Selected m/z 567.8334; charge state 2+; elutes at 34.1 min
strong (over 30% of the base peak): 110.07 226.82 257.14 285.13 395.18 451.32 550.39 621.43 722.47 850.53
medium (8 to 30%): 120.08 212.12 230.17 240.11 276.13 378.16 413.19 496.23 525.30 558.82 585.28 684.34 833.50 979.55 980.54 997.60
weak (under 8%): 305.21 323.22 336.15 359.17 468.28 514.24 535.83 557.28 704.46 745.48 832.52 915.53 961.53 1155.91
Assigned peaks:
451.32	y1
550.39	y2
621.43	y3
722.47	y4
850.53	y5
997.60	y6
285.13	b2
413.19	b3
514.24	b4
585.28	b5
684.34	b6
704.46	y4-18
832.52	y5-18
833.50	y5-17
395.18	b3-18
496.23	b4-18
257.14	a2
557.28	a5
558.82	p-18(2+)
276.13	int. FQ
110.07	immonium H
120.08	immonium F
305.21	tag ion
Shortlist:
- HFQTAVK(+304.21) [99%]
Modified residues: a TMTpro tag on K7; Chemical formula: C46[13C]7H84N12[15N]2O13; Error: +0.4 ppm; Intensity explained: 78%; Bond coverage: 6 of 6; Measured neutral mass: 1133.652 Da

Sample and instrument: The peptides come from proteins digested with trypsin. MS instrument: Orbitrap Fusion Lumos.